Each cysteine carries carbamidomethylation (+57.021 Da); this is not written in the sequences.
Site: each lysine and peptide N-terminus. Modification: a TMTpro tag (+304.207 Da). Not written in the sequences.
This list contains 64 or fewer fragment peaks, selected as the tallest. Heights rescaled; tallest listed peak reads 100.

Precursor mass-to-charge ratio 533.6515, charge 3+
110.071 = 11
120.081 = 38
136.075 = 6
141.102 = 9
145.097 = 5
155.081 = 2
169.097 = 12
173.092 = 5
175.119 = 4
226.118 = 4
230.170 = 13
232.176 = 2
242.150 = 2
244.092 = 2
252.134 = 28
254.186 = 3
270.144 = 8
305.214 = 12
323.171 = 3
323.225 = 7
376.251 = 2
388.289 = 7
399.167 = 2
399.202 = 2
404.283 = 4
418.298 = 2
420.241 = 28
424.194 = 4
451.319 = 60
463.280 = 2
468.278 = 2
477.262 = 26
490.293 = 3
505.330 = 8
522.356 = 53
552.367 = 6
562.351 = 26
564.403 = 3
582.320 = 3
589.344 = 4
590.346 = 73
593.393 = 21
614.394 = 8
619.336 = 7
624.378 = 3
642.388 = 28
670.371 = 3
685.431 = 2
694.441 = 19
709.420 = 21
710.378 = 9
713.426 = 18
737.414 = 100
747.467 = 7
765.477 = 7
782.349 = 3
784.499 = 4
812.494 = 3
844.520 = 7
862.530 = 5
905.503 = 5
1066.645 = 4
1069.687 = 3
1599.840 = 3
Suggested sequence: N(+0.98)GIFPATAAK
Estimated confidence: confident
Other candidates: none
Modified residues: deamidation on N1
Error: +0.1 ppm
Explained intensity: 75%
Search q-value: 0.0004
Protein's organism: Mus musculus
Neutral mass: 1597.933 Da
Residues whose order the peaks leave open: none
Annotated peaks:
imm. F 120.08
PA-CO internal 141.10
AT-CO internal 145.10
AT-H2O internal 155.08
PA internal 169.10
AT internal 173.09
PAT-H2O internal 252.13
PAT internal 270.14
intact tag 305.21
b1 420.24
y1 451.32
b2 477.26
y2-NH3 505.33
y2 522.36
a3 562.35
b3 590.35
y3 593.39
y4 694.44
a4 709.42
b4 737.41
y5-H2O 747.47
y5 765.48
y6-H2O 844.52
y6 862.53
b6 905.50

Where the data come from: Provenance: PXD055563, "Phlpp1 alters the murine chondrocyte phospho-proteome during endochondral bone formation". The sample material stems from Mus musculus. Recorded for this sample: material: chondrocytes; extract: total protein (unenriched); fraction: 10. Protease: trypsin. Analysis was carried out on Orbitrap Fusion Lumos.